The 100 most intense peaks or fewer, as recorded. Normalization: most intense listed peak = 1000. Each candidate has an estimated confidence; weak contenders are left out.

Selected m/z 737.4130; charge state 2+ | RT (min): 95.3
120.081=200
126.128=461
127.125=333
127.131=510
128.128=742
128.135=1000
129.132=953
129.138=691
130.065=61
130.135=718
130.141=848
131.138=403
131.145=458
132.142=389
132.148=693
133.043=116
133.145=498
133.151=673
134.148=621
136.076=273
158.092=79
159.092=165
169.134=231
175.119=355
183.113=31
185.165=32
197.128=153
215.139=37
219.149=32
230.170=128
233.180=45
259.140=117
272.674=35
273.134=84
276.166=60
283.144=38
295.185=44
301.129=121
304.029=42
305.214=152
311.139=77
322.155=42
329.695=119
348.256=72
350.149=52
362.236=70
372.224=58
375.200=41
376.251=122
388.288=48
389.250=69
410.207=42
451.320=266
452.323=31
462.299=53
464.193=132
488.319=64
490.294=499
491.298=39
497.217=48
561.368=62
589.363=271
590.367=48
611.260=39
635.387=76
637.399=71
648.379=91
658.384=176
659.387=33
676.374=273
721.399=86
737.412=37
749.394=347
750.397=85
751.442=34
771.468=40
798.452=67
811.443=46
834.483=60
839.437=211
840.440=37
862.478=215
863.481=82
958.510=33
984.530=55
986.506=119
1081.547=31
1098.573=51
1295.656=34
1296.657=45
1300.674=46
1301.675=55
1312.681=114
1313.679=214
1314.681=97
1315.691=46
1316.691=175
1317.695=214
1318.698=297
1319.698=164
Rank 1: [+304.2071]-ANWYFVLTR [99%]
Modified residues: a TMTpro tag on the N-terminus | Calculated monoisotopic mass: 1472.8101 Da | Explained intensity: 73% | Backbone bonds with an ion: 8 of 8 | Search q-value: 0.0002 | Source protein: Medium-chain specific acyl-CoA dehydrogenase, mitochondrial (Acadm, P08503) | Position in protein: 198-206 | Measured neutral mass: 1472.811 Da
Fragment annotation: [(128.14, "reporter ion"), (129.13, "reporter ion"), (130.14, "reporter ion"), (128.13, "reporter ion"), (130.14, "reporter ion"), (132.15, "reporter ion"), (129.14, "reporter ion"), (133.15, "reporter ion"), (134.15, "reporter ion"), (127.13, "reporter ion"), (490.29, "b2"), (133.15, "reporter ion"), (126.13, "reporter ion"), (131.15, "reporter ion"), (131.14, "reporter ion"), (132.14, "reporter ion"), (175.12, "y1"), (127.13, "reporter ion"), (136.08, "immonium Y"), (676.37, "b3"), (839.44, "b4"), (120.08, "immonium F"), (159.09, "immonium W"), (305.21, "tag ion"), (464.19, "internal NWY"), (376.25, "b1"), (986.51, "b5"), (259.14, "y2-NH3"), (648.38, "a3"), (158.09, "y1-NH3"), (635.39, "y5"), (348.26, "a1"), (389.25, "y3"), (798.45, "y6"), (488.32, "y4"), (276.17, "y2"), (372.22, "y3-NH3"), (984.53, "y7"), (462.30, "a2"), (1098.57, "y8"), (497.22, "internal WYF"), (811.44, "a4"), (410.21, "internal YFV"), (491.30, "b2 13C"), (611.26, "internal NWYF"), (840.44, "b4 13C"), (737.41, "p++"), (958.51, "a5"), (1081.55, "y8-NH3")]

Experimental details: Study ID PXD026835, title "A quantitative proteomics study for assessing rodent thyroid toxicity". The sample derives from Rattus norvegicus. Recorded for this sample: strain: Wistar (RjHan:WI), male; material: liver; fraction: 1. Proteins were cut into peptides with trypsin. Run on Q Exactive HF, fragmented with HCD.